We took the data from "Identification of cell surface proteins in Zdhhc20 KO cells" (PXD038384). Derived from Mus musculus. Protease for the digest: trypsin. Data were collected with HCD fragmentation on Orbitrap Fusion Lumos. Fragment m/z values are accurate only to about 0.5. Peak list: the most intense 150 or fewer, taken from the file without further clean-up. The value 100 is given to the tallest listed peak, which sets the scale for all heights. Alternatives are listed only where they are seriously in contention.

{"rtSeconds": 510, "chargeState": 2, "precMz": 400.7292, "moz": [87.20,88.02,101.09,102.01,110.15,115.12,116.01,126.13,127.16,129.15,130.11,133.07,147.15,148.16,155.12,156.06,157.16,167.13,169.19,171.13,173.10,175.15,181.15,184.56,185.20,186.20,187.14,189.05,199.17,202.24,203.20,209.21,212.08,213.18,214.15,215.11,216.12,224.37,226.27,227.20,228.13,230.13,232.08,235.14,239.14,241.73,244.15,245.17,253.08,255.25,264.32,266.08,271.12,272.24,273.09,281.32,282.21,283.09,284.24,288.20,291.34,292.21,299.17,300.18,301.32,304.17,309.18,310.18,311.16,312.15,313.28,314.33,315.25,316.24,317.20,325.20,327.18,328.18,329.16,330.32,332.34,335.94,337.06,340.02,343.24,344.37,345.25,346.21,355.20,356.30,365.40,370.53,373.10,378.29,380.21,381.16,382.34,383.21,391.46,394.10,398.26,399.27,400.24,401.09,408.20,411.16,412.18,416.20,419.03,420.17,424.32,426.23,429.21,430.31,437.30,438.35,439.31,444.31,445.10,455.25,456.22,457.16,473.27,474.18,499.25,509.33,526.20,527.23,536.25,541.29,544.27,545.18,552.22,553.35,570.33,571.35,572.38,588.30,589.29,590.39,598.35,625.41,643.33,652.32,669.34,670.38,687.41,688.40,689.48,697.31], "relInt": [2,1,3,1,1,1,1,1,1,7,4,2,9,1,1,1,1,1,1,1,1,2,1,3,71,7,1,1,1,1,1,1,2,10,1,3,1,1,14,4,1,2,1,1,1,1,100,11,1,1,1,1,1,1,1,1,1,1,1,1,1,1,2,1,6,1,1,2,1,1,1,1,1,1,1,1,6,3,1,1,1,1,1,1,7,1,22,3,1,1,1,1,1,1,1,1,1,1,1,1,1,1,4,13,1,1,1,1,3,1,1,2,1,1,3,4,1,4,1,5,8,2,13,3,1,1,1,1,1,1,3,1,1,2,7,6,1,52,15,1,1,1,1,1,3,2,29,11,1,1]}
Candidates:
1. LVDQTPK - 0.99
Modifications: none; Precursor error: -0.2 ppm; Matched intensity: 65%; Organism: Mus musculus; Measured neutral mass: 799.444 Da; Order taken from the database: none
Peak identities: [(147.15, "y1"), (244.15, "y2"), (345.25, "y3"), (473.27, "y4"), (588.30, "y5"), (687.41, "y6"), (213.18, "b2"), (129.15, "y1-H2O"), (226.27, "y2-H2O"), (327.18, "y3-H2O"), (455.25, "y4-H2O"), (570.33, "y5-H2O"), (669.34, "y6-H2O"), (310.18, "b3-H2O"), (185.20, "a2"), (474.18, "y4 iso1"), (589.29, "y5 iso1"), (688.40, "y6 iso1")]